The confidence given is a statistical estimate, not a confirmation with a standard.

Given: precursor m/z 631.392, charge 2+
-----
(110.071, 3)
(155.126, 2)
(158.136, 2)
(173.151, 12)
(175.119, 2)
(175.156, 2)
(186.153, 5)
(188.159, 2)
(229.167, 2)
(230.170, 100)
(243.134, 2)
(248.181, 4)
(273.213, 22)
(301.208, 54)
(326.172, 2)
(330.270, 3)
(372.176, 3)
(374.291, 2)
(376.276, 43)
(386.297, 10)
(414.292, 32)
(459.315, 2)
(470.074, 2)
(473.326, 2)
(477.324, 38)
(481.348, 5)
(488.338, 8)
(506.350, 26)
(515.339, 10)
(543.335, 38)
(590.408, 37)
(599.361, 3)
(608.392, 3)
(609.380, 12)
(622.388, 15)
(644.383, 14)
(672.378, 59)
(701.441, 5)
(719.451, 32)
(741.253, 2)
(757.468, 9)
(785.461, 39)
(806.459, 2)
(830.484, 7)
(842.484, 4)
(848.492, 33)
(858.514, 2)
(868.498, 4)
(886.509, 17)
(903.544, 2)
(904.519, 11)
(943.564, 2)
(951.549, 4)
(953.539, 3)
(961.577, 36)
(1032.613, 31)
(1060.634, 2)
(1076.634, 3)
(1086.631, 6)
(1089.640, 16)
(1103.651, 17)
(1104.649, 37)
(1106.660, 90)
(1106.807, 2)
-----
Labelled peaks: 376.28 y1 +K(tmt), 477.32 y2 +T, 590.41 y3 +L, 719.45 y4 +E, 848.49 y5 +E, 961.58 y6 +L, 301.21 b1 +(tmt)-A, 414.29 b2 +L, 543.34 b3 +E, 672.38 b4 +E, 785.46 b5 +L, 886.51 b6 +T, 459.32 y2-18, 701.44 y4-18, 830.48 y5-18, 943.56 y6-18, 868.50 b6-18, 273.21 a1, 386.30 a2, 515.34 a3, 644.38 a4, 757.47 a5, 858.51 a6, 622.39 precursor-18^2+, 243.13 int(LE), 372.18 int(LEE), 230.17 whole tag
Peptide: (tmt)-ALEELTK(tmt)
Match confidence: likely, 80%
Alternative assignments: (tmt)-ALEEITK(tmt) [long shot, 20%]
The I/L forms fit the peaks equally well.

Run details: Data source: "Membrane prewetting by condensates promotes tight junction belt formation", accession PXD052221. The sample comes from Canis lupus familiaris. Recorded for this sample: strain: MDCK-II. Proteins were cut into peptides with trypsin. Spectra were acquired on Orbitrap Fusion Lumos.